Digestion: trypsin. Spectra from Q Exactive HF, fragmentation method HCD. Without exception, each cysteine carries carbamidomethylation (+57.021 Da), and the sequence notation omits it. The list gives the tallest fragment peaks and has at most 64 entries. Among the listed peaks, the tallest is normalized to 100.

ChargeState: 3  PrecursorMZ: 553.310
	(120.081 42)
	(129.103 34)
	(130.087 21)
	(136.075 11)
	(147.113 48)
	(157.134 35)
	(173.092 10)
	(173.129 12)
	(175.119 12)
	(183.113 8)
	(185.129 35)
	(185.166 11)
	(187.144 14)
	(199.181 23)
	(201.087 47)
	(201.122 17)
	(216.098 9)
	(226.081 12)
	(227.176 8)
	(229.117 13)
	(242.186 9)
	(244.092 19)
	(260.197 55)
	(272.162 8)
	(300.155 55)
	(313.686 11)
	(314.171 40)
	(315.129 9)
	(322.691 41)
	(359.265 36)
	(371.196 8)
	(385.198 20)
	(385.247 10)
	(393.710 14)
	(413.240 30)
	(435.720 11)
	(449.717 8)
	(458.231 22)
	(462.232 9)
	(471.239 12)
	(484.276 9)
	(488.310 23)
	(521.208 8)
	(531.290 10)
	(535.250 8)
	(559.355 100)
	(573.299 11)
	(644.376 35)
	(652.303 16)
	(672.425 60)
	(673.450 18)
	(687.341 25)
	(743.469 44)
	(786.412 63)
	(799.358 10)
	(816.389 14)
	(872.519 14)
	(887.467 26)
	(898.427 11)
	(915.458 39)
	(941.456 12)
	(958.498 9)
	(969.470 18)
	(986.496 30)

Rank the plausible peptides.
  VSRESLNEAIAEVLK [high]

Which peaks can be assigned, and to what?
| m/z | ion |
|---|---|
| 147.113 | y1 +K |
| 260.197 | y2 +L |
| 359.265 | y3 +V |
| 488.310 | y4 +E |
| 559.355 | y5 +A |
| 672.425 | y6 +I |
| 743.469 | y7 +A |
| 872.519 | y8 +E |
| 786.412 | b7 |
| 393.710 | b7++ |
| 915.458 | b8 +E |
| 458.231 | b8++ |
| 986.496 | b9 +A |
| 129.103 | y1-H2O |
| 130.087 | y1-NH3 |
| 242.186 | y2-H2O |
| 385.198 | b7-NH3++ |
| 898.427 | b8-NH3 |
| 449.717 | b8-NH3++ |
| 969.470 | b9-NH3 |
| 958.498 | a9 |
| 157.134 | int(AI-CO) |
| 173.092 | int(EA-CO) |
| 173.129 | int(SL-CO) |
| 183.113 | int(SL-H2O) |
| 185.129 | int(AI) |
| 201.087 | int(EA) |
| 201.122 | int(SL) |
| 216.098 | int(NE-CO) |
| 226.081 | int(NE-H2O) |
| 229.117 | int(EV) |
| 244.092 | int(NE) |
| 300.155 | int(AEV) |
| 314.171 | int(EAI) |
| 315.129 | int(NEA) |
| 413.240 | int(IAEV) |

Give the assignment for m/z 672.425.
The signal at m/z 672.425 is annotated y6: the last 6 residues (IAEVLK), charge 1+.